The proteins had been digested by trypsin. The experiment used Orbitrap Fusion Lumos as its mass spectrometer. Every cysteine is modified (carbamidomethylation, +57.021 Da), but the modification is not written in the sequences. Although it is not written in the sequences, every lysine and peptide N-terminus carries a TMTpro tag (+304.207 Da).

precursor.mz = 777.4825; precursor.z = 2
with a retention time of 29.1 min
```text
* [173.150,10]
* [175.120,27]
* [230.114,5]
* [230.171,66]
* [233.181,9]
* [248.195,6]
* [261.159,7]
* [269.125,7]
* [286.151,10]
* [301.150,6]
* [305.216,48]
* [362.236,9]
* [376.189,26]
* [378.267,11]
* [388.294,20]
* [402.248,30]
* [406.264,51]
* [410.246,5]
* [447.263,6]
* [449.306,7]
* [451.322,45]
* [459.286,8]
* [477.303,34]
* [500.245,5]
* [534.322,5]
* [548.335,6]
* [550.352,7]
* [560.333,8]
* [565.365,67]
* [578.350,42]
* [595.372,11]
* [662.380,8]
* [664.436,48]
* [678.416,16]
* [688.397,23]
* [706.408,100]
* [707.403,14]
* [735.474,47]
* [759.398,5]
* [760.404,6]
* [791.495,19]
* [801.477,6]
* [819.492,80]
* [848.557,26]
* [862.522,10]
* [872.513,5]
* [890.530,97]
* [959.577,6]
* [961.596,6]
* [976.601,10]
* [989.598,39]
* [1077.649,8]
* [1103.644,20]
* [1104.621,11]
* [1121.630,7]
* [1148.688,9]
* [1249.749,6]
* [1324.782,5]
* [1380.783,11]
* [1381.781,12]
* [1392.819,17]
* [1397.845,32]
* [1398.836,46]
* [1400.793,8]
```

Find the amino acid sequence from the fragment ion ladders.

The precursor m/z of 777.4825 at charge 2+ translates to a neutral mass of 1552.950 Da.

y series, C-terminal end first, starting from the mass of water plus a proton (19.018):
y1 451.322: +432.304 = K(+304.21)
y2 565.365: +114.043 = N
y3 664.436: +99.071 = V
y4 735.474: +71.038 = A
y5 848.557: +113.083 = L/I
The whole peptide (MH+) lies 705.40 above the last y ion, matching a gap of unknown composition

b ladder, read from the N-terminal end, beginning with a proton (1.007):
b1 406.264: +405.257 = T with the terminal +304.21
b2 477.303: +71.039 = A
b3 578.350: +101.047 = T
b4 706.408: +128.058 = Q
b5 819.492: +113.084 = L/I
b6 890.530: +71.038 = A
b7 989.598: +99.068 = V
b8 1103.644: +114.046 = N
Last b -> MH+ - H2O (whole peptide): 432.30 = K(+304.21)

The matched peptide is TATQLAVNK, calculated mass 1552.943 Da. Caveat: nothing in these steps tells L from I.

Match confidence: almost certain, 99%
Assigned peaks:
230.114 internal TQ
301.150 internal ATQ
305.216 intact tag
378.267 a1
406.264 b1
449.306 a2
451.322 y1
459.286 b2-H2O
477.303 b2
548.335 y2-NH3
550.352 a3
565.365 y2
578.350 b3
664.436 y3
678.416 a4
688.397 b4-H2O
706.408 b4
735.474 y4
791.495 a5
801.477 b5-H2O
819.492 b5
848.557 y5
872.513 b6-H2O
890.530 b6
989.598 b7
1103.644 b8